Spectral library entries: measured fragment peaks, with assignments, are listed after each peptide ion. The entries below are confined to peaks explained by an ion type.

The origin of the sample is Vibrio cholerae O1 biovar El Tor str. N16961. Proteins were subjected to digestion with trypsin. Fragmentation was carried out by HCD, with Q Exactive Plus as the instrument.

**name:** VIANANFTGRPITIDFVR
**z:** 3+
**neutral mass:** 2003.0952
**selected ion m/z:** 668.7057
    m/z (Th)    INTENSITY   Annotation
     120.081           95   immonium F
     158.092           27       y1-NH3
     175.118          120           y1
     183.149           33 internal PI-CO
     185.164          606           a2
     186.087           59  internal AN
     211.143           24  internal PI
     213.159          238           b2
     284.196           31           b3
     421.254          240           y3
     536.281           24           y4
     587.339           42        y10^2
     637.863           69        y11^2
     711.395           95        y12^2
     750.414           33           y6
     768.417          181        y13^2
     803.935          169        y14^2
     852.447           31    y15-NH3^2
     860.957          258        y15^2
     887.964          109    y16-NH3^2
     896.476          999        y16^2
     953.018           79        y17^2
     960.548          117           y8
    1156.645           23      y10-NH3
    1257.693           27      y11-NH3
Posterior probability: 0.99

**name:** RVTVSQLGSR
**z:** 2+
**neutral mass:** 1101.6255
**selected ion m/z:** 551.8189
    m/z (Th)    INTENSITY   Annotation
     101.071           98   immonium Q
     112.087          131 immonium R-NH3
     157.107          127       y1-H2O
     158.092          151       y1-NH3
     175.118          443           y1
     302.144          124       y3-NH3
     542.818          208 parent-H2O^2
     543.306          999 parent-NH3^2
     647.340          105           y6
     671.381          180           b6
     746.414           91           y7
     784.464          101           b7
     841.485          100           b8
     847.459          274           y8
     928.515          109           b9
     946.530          306           y9
Posterior probability: 0.99

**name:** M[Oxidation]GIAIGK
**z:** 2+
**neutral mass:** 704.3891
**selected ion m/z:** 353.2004
    m/z (Th)    INTENSITY   Annotation
     129.102          592       y1-H2O
     130.086          283       y1-NH3
     141.065           79     b2-CH4SO
     147.112          325           y1
     171.112           80  internal GI
     177.068           87           a2
     186.123          242       y2-H2O
     187.107           94       y2-NH3
     204.133          999           y2
     205.063          128           b2
     242.149          192 internal GIA
     254.148          220     b3-CH4SO
     317.216          293           y3
     318.147          192           b3
     321.201          491 parent-CH4SO^2
     325.185          250     b4-CH4SO
     344.687           88 parent-NH3^2
     388.253          674           y4
     495.291           87     b6-CH4SO
     501.338           80           y5
     558.358          234           y6
Posterior probability: 0.85
Alternatives: M[Oxidation]GIALGK (prob. 0.15)

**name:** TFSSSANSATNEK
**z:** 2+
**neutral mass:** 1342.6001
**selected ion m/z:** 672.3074
    m/z (Th)    INTENSITY   Annotation
     120.080          192   immonium F
     129.102          550       y1-H2O
     130.086           48       y1-NH3
     147.112          127           y1
     221.128          999           a2
     249.122          297           b2
     318.146           46       b3-H2O
     336.157           49           b3
     390.199           76           y3
     491.246          130           y4
     562.280           88           y5
     649.309           85           y6
     763.355          179           y7
     834.394          170           y8
     921.422          184           y9
    1008.455          180          y10
    1077.477           73      y11-H2O
    1095.491          564          y11
Posterior probability: 0.99

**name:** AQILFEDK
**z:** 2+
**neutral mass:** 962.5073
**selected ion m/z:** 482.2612
    m/z (Th)    INTENSITY   Annotation
     102.055          186   immonium E
     120.080          999   immonium F
     129.101          838       y1-H2O
     130.085          164       y1-NH3
     147.111          219           y1
     183.075          259       b2-NH3
     200.101          823           b2
     262.137          218           y2
     391.179          187           y3
     538.241          560           y4
     651.330          603           y5
     764.409          224           y6
Posterior probability: 0.99